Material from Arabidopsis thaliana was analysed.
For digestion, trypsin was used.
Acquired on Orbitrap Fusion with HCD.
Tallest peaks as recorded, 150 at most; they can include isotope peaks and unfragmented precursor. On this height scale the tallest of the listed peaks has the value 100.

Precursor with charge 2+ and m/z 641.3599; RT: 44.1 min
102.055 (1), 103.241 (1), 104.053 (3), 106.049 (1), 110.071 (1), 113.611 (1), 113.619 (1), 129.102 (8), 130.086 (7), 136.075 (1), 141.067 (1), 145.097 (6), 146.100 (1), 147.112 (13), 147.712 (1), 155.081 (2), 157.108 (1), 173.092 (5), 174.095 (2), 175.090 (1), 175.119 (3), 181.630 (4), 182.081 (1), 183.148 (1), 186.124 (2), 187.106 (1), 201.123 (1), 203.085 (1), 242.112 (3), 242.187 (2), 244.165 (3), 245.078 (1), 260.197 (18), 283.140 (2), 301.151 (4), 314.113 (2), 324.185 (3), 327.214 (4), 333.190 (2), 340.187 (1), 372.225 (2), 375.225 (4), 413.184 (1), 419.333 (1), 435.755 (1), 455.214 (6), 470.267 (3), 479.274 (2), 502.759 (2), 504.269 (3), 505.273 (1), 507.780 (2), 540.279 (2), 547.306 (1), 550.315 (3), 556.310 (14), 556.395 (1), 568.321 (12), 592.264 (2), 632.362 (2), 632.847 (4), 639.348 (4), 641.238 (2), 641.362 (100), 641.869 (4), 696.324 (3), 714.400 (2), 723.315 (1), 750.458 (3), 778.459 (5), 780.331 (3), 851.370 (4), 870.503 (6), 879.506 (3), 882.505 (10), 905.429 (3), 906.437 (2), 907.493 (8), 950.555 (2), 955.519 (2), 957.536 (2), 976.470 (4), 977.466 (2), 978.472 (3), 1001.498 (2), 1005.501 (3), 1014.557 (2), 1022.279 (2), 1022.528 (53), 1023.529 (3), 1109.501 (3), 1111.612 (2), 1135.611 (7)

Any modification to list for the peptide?
No, none.

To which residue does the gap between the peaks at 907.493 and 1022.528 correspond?
Between the peaks lies a gap of 115.035, matching aspartate (D), for which the residue mass is 115.027.

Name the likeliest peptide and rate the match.
RVAPGSPLEDIK
How sure: 0.99

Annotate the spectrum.
immonium E (102.06), y(1)-18 (129.10), y(1)-17 (130.09), y(1) (147.11), int. PG (155.08), int. PGS (242.11), y(2)-18 (242.19), int. ED (245.08), y(2) (260.20), b(7)-18(2+) (324.19), b(3) (327.21), b(7)(2+) (333.19), int. PLE (340.19), y(3) (375.23), int. PLED (455.21), b(10)-18(2+) (502.76), y(4) (504.27), y(4) isotope (505.27), b(6)-18 (550.32), b(6) (568.32), prec-18(2+) (632.36), prec-17(2+) (632.85), prec(2+) (641.36), prec(2+) isotope (641.87), y(6) (714.40), a(8) (750.46), b(8) (778.46), a(9) (879.51), b(9) (907.49), y(9) (955.52), b(10)-17 (1005.50), b(10) (1022.53), b(10) isotope (1023.53), b(11) (1135.61)

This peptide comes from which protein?
Geranylgeranyl diphosphate reductase, chloroplastic (CHLP, Q9CA67), residues 432 to 443.